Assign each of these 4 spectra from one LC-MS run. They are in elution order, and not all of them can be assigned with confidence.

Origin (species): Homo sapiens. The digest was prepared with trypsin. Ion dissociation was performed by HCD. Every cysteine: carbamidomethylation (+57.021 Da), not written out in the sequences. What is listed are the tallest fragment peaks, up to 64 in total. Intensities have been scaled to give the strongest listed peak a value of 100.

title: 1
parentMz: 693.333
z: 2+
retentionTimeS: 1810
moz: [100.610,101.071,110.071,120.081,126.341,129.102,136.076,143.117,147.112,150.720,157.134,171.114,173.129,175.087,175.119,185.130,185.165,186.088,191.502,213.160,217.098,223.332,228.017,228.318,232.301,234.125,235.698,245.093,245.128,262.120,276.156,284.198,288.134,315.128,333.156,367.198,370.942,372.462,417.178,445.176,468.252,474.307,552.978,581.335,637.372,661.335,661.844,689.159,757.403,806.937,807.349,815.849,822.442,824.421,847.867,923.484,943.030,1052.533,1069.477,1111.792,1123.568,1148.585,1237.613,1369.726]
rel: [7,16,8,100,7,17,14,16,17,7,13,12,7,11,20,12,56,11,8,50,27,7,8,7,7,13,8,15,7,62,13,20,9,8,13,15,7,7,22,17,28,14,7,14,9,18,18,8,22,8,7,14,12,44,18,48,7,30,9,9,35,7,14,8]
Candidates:
  FNAEVDQITGYK picked at isotope +1: 0.90
Marked peaks: Imm-Q at 101.071, Imm-F at 120.081, y1-H2O at 129.102, Imm-Y at 136.076, y1 at 147.112, int(NA) at 186.088, a2 at 234.125, b2-NH3 at 245.093, b2 at 262.120, b3 at 333.156, y3 at 367.198, b4-NH3 at 445.176, y4 at 468.252, y5 at 581.335, y7 at 824.421, y8 at 923.484, y9 at 1052.533, y10 at 1123.568, y11 at 1237.613

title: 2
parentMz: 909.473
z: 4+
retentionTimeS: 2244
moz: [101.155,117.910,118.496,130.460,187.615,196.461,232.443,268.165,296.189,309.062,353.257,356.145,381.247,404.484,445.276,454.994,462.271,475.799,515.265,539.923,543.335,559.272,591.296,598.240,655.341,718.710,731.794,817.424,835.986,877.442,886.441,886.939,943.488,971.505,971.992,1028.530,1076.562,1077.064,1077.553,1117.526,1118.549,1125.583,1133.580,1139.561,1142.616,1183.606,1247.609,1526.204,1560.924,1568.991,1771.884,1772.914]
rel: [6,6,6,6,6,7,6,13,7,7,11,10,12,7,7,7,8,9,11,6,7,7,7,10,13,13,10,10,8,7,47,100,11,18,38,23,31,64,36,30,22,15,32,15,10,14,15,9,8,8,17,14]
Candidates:
  VYKAPEEPNIQVNPLGIPVNSKEPEEVATCVGR picked at isotope +1: 0.60
Marked peaks: int(PLG) at 268.165, int(PEE) at 356.145, b4 at 462.271, y10++ at 559.272, y16+++ at 591.296, int(PVNSKE) at 655.341, b7 at 817.424, y16-H2O++ at 877.442, y16++ at 886.441, y16++ isotope at 886.939, y18++ at 971.505, b9 at 1028.530, y20++ at 1076.562, y20++ isotope at 1077.064, y10 at 1117.526, y21++ at 1133.580, y16 at 1771.884

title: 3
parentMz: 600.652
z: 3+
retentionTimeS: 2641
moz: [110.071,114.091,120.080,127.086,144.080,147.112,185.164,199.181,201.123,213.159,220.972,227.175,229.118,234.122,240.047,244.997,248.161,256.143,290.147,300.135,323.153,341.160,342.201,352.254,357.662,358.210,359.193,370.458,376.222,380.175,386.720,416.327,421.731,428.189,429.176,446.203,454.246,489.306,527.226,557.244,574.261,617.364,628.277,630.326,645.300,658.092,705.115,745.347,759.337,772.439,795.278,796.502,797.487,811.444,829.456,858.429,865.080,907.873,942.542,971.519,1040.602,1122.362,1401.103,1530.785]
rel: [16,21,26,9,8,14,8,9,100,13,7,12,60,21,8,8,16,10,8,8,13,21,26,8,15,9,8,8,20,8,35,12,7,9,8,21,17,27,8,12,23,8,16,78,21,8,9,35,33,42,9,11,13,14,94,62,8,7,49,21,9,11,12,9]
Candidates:
  [Acetyl]-QFGAQANVIGPWIQTK: 0.99
Marked peaks: Imm-F at 120.080, y1 at 147.112, int(VI-CO) at 185.164, int(VI) at 213.159, y2 at 248.161, a2 at 290.147, b2-H2O at 300.135, int(GPW) at 341.160, y3-H2O at 358.210, y3-NH3 at 359.193, y3 at 376.222, y6++ at 386.720, b4-H2O at 428.189, b4-NH3 at 429.176, b4 at 446.203, int(IGPW) at 454.246, y4 at 489.306, b5-NH3 at 557.244, b5 at 574.261, b6-NH3 at 628.277, b6 at 645.300, b7 at 759.337, y6 at 772.439, y7-H2O at 811.444, y7 at 829.456, y8 at 942.542

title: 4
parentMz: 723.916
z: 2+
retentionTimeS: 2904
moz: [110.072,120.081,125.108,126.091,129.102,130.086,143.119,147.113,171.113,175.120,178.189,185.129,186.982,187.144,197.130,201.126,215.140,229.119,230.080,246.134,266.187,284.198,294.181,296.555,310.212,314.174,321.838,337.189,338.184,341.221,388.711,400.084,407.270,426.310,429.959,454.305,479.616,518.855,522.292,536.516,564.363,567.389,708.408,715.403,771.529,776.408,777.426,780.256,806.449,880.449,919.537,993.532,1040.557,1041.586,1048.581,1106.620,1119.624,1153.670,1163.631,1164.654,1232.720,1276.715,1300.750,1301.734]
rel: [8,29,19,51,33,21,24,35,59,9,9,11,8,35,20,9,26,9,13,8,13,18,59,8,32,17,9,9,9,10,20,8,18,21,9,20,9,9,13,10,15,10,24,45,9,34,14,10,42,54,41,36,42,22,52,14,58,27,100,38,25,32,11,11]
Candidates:
  [Acetyl]-KLGLLGDSVDIFK: 0.99
Marked peaks: Imm-F at 120.081, y1-H2O at 129.102, y1-NH3 at 130.086, a1 at 143.119, y1 at 147.113, b1 at 171.113, int(DI-CO) at 201.126, int(DI) at 229.119, b2-H2O at 266.187, b2 at 284.198, y2 at 294.181, b3 at 341.221, y3 at 407.270, a4 at 426.310, b4 at 454.305, y4 at 522.292, b5 at 567.389, precursor-NH3++ at 715.403, y8 at 880.449, y9 at 993.532, b10 at 1040.557, y10 at 1106.620, y11 at 1163.631, y12 at 1276.715